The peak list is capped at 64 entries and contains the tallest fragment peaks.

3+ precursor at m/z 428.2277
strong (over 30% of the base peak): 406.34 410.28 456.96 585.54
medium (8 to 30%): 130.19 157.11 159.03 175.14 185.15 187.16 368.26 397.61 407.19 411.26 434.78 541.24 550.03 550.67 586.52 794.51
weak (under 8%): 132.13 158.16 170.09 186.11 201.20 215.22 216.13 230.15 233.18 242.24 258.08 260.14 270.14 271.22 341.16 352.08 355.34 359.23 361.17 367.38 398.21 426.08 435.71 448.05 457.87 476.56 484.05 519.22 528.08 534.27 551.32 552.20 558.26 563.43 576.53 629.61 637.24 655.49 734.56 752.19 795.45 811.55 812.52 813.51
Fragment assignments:
m/z 157.11: a2 or y1-H2O
m/z 159.03: Imm-W
m/z 175.14: y1
m/z 185.15: b2
m/z 406.34: y6²⁺
m/z 456.96: y7²⁺
m/z 550.03: y8²⁺
m/z 585.54: y9²⁺
m/z 811.55: y6
m/z 812.52: y6 iso1
Proposed sequence: LAWTPYGYRR, probability 0.99
Modifications: none
Chemical formula: C61H87N17O14
Error: -0.4 ppm
Explained intensity: 37%
Bond coverage: 5 of 9
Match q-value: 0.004

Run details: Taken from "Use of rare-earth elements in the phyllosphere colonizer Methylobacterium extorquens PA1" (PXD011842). Biological source: Methylorubrum extorquens PA1. Sample details: strain: PA1; material: bacterial cells; setting: in planta (Arabidopsis thaliana phyllosphere). The proteins were cleaved with trypsin. Note that the data were acquired on Orbitrap Fusion with HCD fragmentation. MS2 resolution: low (0.5 m/z tolerance).